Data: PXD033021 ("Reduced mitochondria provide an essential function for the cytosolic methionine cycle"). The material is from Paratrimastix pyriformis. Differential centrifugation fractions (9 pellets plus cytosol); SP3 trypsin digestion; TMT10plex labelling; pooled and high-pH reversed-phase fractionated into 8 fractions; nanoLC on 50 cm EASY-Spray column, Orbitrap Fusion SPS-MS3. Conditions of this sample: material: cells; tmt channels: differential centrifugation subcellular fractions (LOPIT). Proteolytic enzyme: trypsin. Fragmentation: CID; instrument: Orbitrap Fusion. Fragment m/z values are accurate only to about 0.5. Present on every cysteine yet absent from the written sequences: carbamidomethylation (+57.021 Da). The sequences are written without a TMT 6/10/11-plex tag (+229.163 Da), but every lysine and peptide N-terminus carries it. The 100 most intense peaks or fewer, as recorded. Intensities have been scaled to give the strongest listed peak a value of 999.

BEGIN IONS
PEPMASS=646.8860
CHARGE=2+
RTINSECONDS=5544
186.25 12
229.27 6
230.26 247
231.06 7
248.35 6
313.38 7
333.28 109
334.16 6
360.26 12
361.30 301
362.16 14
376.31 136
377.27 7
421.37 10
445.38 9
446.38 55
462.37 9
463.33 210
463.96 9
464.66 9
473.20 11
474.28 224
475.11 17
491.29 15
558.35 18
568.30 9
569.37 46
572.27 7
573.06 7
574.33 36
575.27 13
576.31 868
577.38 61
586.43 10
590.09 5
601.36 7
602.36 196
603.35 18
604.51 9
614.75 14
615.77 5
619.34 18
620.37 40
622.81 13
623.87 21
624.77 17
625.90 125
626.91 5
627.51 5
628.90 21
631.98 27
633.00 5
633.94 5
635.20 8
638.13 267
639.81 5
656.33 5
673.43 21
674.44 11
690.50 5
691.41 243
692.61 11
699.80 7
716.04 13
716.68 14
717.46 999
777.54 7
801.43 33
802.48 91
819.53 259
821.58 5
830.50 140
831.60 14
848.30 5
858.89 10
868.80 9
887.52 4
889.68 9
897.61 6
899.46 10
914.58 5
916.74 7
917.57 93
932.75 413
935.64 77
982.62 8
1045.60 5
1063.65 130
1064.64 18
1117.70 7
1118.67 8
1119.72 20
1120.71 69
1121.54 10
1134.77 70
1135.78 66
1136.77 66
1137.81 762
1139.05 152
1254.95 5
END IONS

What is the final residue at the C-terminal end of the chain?
K, that is, lysine.

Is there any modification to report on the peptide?
No, none.

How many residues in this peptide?
7 residues in total.

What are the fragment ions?
  717.46 b(4)
  576.31 y(3)
  932.75 y(6)
  361.30 b(1)
  638.13 precursor-H2O 2+
  819.53 y(5)
  691.41 y(4)
  474.28 b(2)
  463.33 y(2)
  602.36 b(3)
  830.50 b(5)
  376.31 y(1)
  333.28 a(1)
  917.57 b(6)
  802.48 y(5)-NH3 or a(5)
  577.38 y(3) 13C
  574.33 a(3)
  801.43 y(5)-H2O
  673.43 y(4)-H2O
  603.35 b(3) 13C
  475.11 b(2) 13C
  831.60 b(5) 13C
  362.16 b(1) 13C
  377.27 y(1) 13C

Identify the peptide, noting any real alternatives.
{"MLQDLSK": "99%"}

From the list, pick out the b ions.
b1, b2, b3, b4, b5 and b6.

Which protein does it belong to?
T-complex protein 1 subunit delta (PAPYR_8727, A0ABQ8UA52), residues 68 to 74.

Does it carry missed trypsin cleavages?
No.